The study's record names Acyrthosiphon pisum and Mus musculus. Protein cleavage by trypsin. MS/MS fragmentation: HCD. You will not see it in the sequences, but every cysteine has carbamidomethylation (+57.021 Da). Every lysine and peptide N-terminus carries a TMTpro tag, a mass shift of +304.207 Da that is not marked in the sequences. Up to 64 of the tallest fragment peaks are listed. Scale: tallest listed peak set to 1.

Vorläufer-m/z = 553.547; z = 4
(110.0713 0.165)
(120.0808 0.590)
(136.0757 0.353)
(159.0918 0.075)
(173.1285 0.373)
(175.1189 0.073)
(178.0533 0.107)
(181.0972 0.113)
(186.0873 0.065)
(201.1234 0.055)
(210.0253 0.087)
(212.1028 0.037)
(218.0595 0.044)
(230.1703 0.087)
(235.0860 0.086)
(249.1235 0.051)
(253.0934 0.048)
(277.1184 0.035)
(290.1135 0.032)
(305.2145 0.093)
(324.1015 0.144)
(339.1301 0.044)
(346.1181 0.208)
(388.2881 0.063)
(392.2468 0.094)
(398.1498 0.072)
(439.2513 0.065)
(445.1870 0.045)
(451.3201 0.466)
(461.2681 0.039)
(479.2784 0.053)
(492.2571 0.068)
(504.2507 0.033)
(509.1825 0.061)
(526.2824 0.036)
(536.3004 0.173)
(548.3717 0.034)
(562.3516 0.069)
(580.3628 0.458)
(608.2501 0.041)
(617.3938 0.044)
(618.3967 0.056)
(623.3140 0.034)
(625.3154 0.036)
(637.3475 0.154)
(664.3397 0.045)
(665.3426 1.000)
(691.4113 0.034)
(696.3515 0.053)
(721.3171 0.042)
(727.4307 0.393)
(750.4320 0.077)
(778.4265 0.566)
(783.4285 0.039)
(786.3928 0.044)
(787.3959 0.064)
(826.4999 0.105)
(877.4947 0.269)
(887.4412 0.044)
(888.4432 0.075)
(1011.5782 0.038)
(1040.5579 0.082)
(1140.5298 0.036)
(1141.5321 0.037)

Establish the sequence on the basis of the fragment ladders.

The precursor sits at m/z 553.547 with charge 4+, so the neutral mass is 2210.159 Da.

Reading from the C-terminal end, the y series starts at water plus a proton (19.018):
y1 451.3201: +432.3023 = K(+304.21)
y2 580.3628: +129.0427 = E
y3 727.4307: +147.0679 = F
y4 826.4999: +99.0692 = V
y6 1011.5782: +185.0783 = a gap that could be A + N, or G + Q
Delta (MH+ - last y): 1199.59 = an unresolved gap

b ions in order from the N-terminus, measured from a proton (1.007):
b1 392.2468: +391.2395 = S with the terminal +304.21
b2 479.2784: +87.0316 = S
b3 536.3004: +57.0220 = G
b4 665.3426: +129.0422 = E
b5 778.4265: +113.0839 = L/I
b6 877.4947: +99.0682 = V
b7 1040.5579: +163.0632 = Y

From b 1040.5579, y 1011.5782 and the neutral mass: 160.04 = C(+57.02)

What the steps support is SSGELVYC<185.0783>VFEK; they leave the rest open. Mass does not tell L from I, so L stands for either.

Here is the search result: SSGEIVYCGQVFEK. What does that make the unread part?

- GQ: calculated 185.080, observed 185.0783
Calculated mass 2210.154 Da; observed 2210.159 Da.

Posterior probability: 99%
Ion assignments: 451.3201 = y1; 580.3628 = y2; 727.4307 = y3; 826.4999 = y4; 1011.5782 = y6; 392.2468 = b1; 479.2784 = b2; 536.3004 = b3; 665.3426 = b4; 778.4265 = b5; 877.4947 = b6; 1040.5579 = b7; 562.3516 = y2-H2O; 461.2681 = b2-H2O; 637.3475 = a4; 750.4320 = a5; 186.0873 = GQ internal; 218.0595 = CG internal; 249.1235 = FE-CO internal; 277.1184 = FE internal; 324.1015 = YC internal; 346.1181 = CGQ internal; 445.1870 = CGQV internal; 509.1825 = YCGQ internal; 120.0808 = imm F; 136.0757 = imm Y; 305.2145 = cleaved tag